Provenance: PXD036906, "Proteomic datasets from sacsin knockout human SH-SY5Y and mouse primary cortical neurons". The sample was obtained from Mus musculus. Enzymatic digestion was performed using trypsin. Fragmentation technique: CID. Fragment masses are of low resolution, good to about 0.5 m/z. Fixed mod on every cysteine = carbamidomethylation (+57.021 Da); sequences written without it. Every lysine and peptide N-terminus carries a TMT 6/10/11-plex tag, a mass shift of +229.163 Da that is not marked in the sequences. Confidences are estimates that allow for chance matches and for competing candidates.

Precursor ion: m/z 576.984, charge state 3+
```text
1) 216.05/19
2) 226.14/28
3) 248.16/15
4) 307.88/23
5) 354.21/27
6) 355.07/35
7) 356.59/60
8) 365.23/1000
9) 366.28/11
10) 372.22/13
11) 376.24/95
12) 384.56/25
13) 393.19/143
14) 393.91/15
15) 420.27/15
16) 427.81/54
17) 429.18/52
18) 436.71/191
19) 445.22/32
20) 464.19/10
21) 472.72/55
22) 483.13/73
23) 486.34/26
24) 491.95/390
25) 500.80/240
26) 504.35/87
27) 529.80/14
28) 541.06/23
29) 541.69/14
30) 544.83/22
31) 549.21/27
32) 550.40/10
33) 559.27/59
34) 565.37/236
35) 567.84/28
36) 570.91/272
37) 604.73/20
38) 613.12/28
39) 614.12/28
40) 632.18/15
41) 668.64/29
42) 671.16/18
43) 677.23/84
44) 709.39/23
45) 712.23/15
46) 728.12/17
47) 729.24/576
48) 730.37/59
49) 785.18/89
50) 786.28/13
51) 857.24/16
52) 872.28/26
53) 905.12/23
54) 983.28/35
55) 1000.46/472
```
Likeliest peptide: AANQGNSQPQQK
Est. probability: 0.99
Mods: only the fixed ones; Calculated mass: 1727.9320 Da; Explained intensity: 76%; Bonds covered: 6 of 11; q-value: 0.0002; From protein: Rap guanine nucleotide exchange factor 4 (Rapgef4, Q9EQZ6); Protein's organism: Mus musculus
Fragment annotation:
```text
1) 216.05/19 ?
2) 226.14/28 ?
3) 248.16/15 ?
4) 307.88/23 ?
5) 354.21/27 b2-H2O
6) 355.07/35 ?
7) 356.59/60 ?
8) 365.23/1000 y4(2+)
9) 366.28/11 ?
10) 372.22/13 b2
11) 376.24/95 y1
12) 384.56/25 ?
13) 393.19/143 b6(2+)
14) 393.91/15 ?
15) 420.27/15 ?
16) 427.81/54 b7-H2O(2+)
17) 429.18/52 y5(2+)
18) 436.71/191 b7(2+)
19) 445.22/32 ?
20) 464.19/10 ?
21) 472.72/55 y6(2+)
22) 483.13/73 ?
23) 486.34/26 ?
24) 491.95/390 b8-H2O(2+)
25) 500.80/240 b8(2+)
26) 504.35/87 y2
27) 529.80/14 ?
28) 541.06/23 ?
29) 541.69/14 ?
30) 544.83/22 ?
31) 549.21/27 ?
32) 550.40/10 ?
33) 559.27/59 ?
34) 565.37/236 ?
35) 567.84/28 ?
36) 570.91/272 precursor-H2O(3+)
37) 604.73/20 ?
38) 613.12/28 ?
39) 614.12/28 ?
40) 632.18/15 ?
41) 668.64/29 ?
42) 671.16/18 ?
43) 677.23/84 b11(2+)
44) 709.39/23 ?
45) 712.23/15 ?
46) 728.12/17 ?
47) 729.24/576 y4
48) 730.37/59 y4 isotope
49) 785.18/89 ?
50) 786.28/13 ?
51) 857.24/16 ?
52) 872.28/26 b7
53) 905.12/23 ?
54) 983.28/35 ?
55) 1000.46/472 b8
```